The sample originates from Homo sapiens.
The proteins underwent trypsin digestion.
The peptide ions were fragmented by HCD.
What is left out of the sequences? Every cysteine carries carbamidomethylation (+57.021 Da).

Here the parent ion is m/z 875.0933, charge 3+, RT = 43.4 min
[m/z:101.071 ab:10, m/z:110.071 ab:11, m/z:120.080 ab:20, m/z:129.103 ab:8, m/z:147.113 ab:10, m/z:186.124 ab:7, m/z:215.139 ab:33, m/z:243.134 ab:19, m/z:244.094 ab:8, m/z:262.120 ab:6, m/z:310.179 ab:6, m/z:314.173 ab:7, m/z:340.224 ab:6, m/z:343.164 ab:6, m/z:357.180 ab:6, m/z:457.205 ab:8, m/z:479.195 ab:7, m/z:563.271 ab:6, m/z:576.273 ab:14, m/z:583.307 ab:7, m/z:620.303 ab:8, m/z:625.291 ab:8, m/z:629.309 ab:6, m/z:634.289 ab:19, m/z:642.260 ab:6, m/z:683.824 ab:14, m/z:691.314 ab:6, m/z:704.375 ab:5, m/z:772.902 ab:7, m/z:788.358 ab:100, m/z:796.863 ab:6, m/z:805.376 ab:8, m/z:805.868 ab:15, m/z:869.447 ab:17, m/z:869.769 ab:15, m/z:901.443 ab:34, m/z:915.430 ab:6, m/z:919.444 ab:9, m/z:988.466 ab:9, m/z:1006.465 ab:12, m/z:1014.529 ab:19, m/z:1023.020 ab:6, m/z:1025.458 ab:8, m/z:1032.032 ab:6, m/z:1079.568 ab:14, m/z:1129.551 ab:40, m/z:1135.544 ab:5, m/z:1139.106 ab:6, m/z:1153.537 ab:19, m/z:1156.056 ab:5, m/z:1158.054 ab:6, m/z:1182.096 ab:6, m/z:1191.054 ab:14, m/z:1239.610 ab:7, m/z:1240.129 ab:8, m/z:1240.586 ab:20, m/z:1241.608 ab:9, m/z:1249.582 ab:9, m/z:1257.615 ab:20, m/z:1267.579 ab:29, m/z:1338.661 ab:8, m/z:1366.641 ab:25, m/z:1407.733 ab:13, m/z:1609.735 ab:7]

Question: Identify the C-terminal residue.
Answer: Residue: lysine (K).

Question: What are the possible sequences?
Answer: ELATCRSTSFNVQDLLPDHEYK
Reliability: probable, 90%

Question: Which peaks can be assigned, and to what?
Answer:
* 101.071 = imm Q
* 110.071 = imm H
* 120.080 = imm F
* 129.103 = y1-H2O
* 147.113 = y1
* 215.139 = a2
* 243.134 = b2
* 244.094 = int. QD
* 262.120 = int. FN
* 310.179 = y2
* 314.173 = b3
* 343.164 = int. VQD
* 357.180 = b6-H2O++
* 457.205 = int. NVQD
* 576.273 = y4
* 620.303 = y10-H2O++
* 625.291 = b11-H2O++
* 629.309 = y10++
* 634.289 = b11++
* 683.824 = b12++
* 691.314 = y5
* 788.358 = y6
* 796.863 = b14-NH3++
* 805.376 = b14++
* 901.443 = y7
* 919.444 = b8
* 988.466 = b9-H2O
* 1006.465 = b9
* 1014.529 = y8
* 1129.551 = y9
* 1153.537 = b10
* 1191.054 = y20++
* 1239.610 = y10-H2O
* 1240.586 = y10-NH3
* 1249.582 = b11-H2O
* 1257.615 = y10
* 1267.579 = b11
* 1338.661 = y11-H2O
* 1366.641 = b12
* 1609.735 = b14

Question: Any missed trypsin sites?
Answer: The peptide has 1, after R6.

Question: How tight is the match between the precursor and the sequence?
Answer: Since the calculated m/z is 875.0867, the error works out to +7.5 ppm.

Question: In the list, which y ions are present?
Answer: y1, y2, y4, y5, y6, y7, y8, y9, y10 and y20.